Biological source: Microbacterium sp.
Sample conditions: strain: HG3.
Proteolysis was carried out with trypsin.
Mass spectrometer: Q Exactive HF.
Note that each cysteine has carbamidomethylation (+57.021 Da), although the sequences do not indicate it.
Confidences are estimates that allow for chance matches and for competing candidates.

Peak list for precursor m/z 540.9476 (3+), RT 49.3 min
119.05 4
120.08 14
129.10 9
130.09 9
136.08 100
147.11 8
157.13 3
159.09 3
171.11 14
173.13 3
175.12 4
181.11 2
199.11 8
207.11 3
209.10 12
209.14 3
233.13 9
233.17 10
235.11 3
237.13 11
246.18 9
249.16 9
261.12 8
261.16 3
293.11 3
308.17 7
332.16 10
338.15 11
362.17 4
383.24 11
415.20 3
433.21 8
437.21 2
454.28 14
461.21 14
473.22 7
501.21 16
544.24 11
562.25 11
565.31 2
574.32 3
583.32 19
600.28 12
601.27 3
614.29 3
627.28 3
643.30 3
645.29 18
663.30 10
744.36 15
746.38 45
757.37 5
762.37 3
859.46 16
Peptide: TPYAETVIYEAHVK, very strong, 99%
PTMs: none
Monoisotopic mass: 1619.8195 Da
Matched intensity: 83%
Order taken from the database: T1-P2
Identified fragments: 147.11: y1, 246.18: y2, 383.24: y3, 454.28: y4, 583.32: y5, 746.38: y6, 859.46: y7, 199.11: b2, 362.17: b3, 433.21: b4, 562.25: b5, 663.30: b6, 762.37: b7, 129.10: y1-18, 130.09: y1-17, 565.31: y5-18, 415.20: b4-18, 544.24: b5-18, 645.29: b6-18, 744.36: b7-18, 171.11: a2, 181.11: int. AH-28, 207.11: int. YA-28, 209.10: int. AH, 209.14: int. HV-28, 233.13: int. PY-28, 235.11: int. YA, 237.13: int. HV, 261.12: int. PY, 293.11: int. YE, 308.17: int. AHV, 332.16: int. PYA, 338.15: int. EAH, 437.21: int. EAHV, 461.21: int. PYAE, 501.21: int. YEAH, 136.08: imm. Y